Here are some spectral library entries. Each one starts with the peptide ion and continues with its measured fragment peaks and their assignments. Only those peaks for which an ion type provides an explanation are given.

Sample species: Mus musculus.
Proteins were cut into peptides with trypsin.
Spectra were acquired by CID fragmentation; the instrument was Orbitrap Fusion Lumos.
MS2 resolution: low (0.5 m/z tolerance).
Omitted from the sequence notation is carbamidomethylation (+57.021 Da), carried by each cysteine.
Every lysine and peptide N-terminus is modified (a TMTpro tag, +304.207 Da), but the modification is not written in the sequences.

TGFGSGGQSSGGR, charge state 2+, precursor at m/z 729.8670
(376.2;32) y4
(378.2;57) a1
(406.2;226) b1
(582.3;112) a3
(610.3;298) b3
(648.3;59) y7
(667.3;73) b4
(705.3;104) y8
(720.9;999) prec-18(2+)
(754.3;123) b5
(792.3;120) y9
(811.3;54) b6
(849.4;281) y10
(996.5;329) y11 or b8
(1053.5;661) y12
(1054.3;67) y12 13C
(1083.5;91) b9
(1284.7;113) b12
Estimated confidence: confident, 99%

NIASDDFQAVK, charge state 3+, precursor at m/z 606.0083
(375.3;26) y4(2+)
(451.4;636) y1
(452.3;101) y1 13C
(460.8;50) b6(2+)
(532.6;84) b2 or y2-18
(534.4;244) b7(2+)
(550.4;414) y2
(551.4;73) y2 13C
(575.4;28) a3
(589.4;101) b8-18(2+)
(621.3;169) y3
(622.3;26) y3 13C
(633.9;999) b9(2+)
(674.6;25) b10-18(2+)
(683.5;633) b10(2+)
(749.4;25) y4
(920.4;65) b6
(921.4;24) b6 13C
(1067.7;45) b7
Estimated confidence: confident, 99%

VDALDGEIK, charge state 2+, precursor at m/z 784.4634
(376.3;35) a1
(404.2;207) b1
(451.3;518) y1
(519.4;617) b2
(564.5;334) y2
(590.3;121) b3
(693.3;35) y3
(703.4;205) b4
(750.5;914) y4
(775.4;249) prec-18(2+)
(818.5;999) b5
(819.5;49) b5 13C
(865.4;147) y5
(875.6;34) b6
(1004.5;409) b7
(1005.3;46) b7 13C
(1049.7;471) y7
(1117.6;286) b8
(1118.5;54) b8 13C
(1164.7;305) y8
Estimated confidence: confident, 99%

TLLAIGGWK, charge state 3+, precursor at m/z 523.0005
(159.0;99) W immonium
(319.3;157) y2(2+)
(347.7;167) y3(2+)
(376.3;254) y4(2+)
(408.8;340) b5(2+)
(432.8;161) y5(2+)
(437.4;553) b6(2+)
(451.2;999) y1
(452.2;174) y1 13C
(465.9;599) b7(2+)
(559.0;661) b8(2+)
(637.3;236) y2
(638.1;73) y2 13C
(694.4;208) y3
(695.3;53) y3 13C
(703.5;297) b4
(704.5;69) b4 13C
(751.4;172) y4
(752.4;62) y4 13C
(816.5;143) b5
(873.5;86) b6
(874.6;31) b6 13C
Estimated confidence: confident, 99%

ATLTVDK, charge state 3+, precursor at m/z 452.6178
(333.2;156) y3(2+)
(346.4;114) b4(2+)
(383.7;47) y4(2+)
(386.9;999) b5-18(2+)
(396.0;390) b5(2+)
(444.2;156) b6-18(2+)
(446.6;174) prec-18(3+)
(548.3;21) y2-18
(566.3;684) y2
(567.4;113) y2 13C
(590.3;102) b3
(591.3;20) b3 13C
(665.5;42) y3
(673.4;73) b4-18
(674.4;13) b4-18 13C
(691.5;154) b4
(692.4;22) b4 13C
Estimated confidence: fairly confident, 95%

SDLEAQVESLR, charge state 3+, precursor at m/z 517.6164
(288.1;66) y2
(357.3;106) y6-18(2+) or y3-18
(366.2;93) y6(2+)
(375.2;540) y3
(401.8;219) y7(2+) or b5-18(2+)
(410.9;999) b5(2+)
(474.9;302) b6(2+)
(504.3;850) y4
(505.2;184) y4 13C
(507.2;87) b2
(524.4;191) b7(2+)
(588.7;115) b8(2+)
(603.4;489) y5
(604.4;95) y5 13C
(620.4;152) b3
(731.3;171) y6 or b4-18
(749.5;660) b4
(820.4;110) b5
(948.6;93) b6
Estimated confidence: confident, 99%